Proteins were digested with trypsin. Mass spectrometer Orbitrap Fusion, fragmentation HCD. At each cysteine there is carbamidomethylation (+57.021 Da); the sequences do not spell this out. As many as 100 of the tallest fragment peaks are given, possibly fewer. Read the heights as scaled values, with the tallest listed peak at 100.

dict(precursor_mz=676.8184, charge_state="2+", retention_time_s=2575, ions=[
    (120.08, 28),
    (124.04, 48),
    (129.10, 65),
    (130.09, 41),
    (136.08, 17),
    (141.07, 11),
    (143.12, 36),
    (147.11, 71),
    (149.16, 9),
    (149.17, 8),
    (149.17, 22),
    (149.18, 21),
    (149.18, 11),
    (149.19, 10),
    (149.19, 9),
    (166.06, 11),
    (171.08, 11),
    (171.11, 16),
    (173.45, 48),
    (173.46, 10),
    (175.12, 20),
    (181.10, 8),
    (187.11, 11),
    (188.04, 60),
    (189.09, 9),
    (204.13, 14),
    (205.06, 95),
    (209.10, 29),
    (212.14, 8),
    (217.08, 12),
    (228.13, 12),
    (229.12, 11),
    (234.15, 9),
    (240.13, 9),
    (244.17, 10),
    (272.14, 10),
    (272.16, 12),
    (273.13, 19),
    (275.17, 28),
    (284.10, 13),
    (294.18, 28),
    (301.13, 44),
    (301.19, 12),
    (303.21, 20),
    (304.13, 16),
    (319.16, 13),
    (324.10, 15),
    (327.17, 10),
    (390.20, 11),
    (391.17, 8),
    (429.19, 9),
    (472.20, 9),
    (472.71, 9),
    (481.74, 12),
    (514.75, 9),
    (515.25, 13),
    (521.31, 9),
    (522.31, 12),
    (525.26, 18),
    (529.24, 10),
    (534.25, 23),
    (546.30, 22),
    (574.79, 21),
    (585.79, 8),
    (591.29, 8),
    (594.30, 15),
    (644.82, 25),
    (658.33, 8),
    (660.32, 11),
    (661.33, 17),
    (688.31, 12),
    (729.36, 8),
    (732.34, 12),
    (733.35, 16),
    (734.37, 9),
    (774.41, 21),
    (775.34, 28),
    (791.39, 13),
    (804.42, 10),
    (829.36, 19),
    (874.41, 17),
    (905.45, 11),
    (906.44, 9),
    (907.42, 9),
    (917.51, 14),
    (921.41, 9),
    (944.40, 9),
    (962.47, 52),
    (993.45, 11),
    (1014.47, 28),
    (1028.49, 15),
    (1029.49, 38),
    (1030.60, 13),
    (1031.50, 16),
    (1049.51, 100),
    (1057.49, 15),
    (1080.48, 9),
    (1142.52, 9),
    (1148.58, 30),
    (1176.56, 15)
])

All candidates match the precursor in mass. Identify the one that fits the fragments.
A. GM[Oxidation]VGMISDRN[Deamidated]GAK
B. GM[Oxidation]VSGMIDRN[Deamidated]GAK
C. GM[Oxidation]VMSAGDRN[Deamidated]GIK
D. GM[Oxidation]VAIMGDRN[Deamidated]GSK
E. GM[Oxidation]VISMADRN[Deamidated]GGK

B, i.e. GM[Oxidation]VSGMIDRN[Deamidated]GAK. b and y ion matches: 11 for A, 16 for B, 8 for C, 8 for D and 8 for E.

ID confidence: confident
What each peak is: 129.10 y1-H2O+ | 130.09 y1-NH3+ | 141.07 b2-CH4SO+ | 147.11 y1+ | 205.06 b2+ | 240.13 b3-CH4SO+ | 275.17 y3+ | 304.13 b3+ | 327.17 b4-CH4SO+ | 390.20 y4+ | 391.17 b4+ | 481.74 y9++ | 525.26 y10++ | 546.30 y5+ | 574.79 y11++ | 644.82 precursor-CH4SO++ | 661.33 y6+ | 774.41 y7+ | 905.45 y8+ | 962.47 y9+ | 1014.47 b10-CH4SO+ | 1031.50 y10-H2O+ | 1049.51 y10+ | 1142.52 b12-CH4SO+ | 1148.58 y11+